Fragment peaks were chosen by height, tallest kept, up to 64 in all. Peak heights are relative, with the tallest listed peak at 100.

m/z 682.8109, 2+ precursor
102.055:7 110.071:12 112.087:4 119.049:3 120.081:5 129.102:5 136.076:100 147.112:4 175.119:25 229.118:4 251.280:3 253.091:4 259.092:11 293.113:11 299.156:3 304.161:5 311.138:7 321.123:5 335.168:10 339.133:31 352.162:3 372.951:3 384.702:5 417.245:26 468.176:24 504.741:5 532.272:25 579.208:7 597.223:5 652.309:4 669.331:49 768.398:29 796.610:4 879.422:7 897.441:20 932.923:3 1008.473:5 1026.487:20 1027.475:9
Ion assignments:
y(1) +R 175.119
y(2) +E 304.161
y(3) +L 417.245
y(4) +D 532.272
y(5) +H 669.331
y(5) 2+ 335.168
y(6) +V 768.398
y(6) 2+ 384.702
y(7) +E 897.441
y(8) +E 1026.487
b(2) +(fo)-FY 339.133
b(3) +E 468.176
b(4) +E 597.223
y(5)-NH3 652.309
y(8)-H2O 1008.473
y(8)-H2O 2+ 504.741
b(2)-H2O 321.123
b(4)-H2O 579.208
a(2) 311.138
int. EV 229.118
int. HD 253.091
int. EE 259.092
int. YE 293.113
int. VHD 352.162
imm E 102.055
imm H 110.071
imm R-NH3 112.087
imm F 120.081
imm Y 136.076
Proposed sequence: (fo)-FYEEVHDLER
Probability correct: 85%
Explained intensity: 91%
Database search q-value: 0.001

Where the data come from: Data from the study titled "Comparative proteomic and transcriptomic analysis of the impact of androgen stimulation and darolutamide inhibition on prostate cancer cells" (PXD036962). The origin of the sample is Homo sapiens. Experimental condition: strain: VCaP; material: prostate cancer cell line. Digestion enzyme: trypsin. Acquired on Q Exactive Plus with HCD.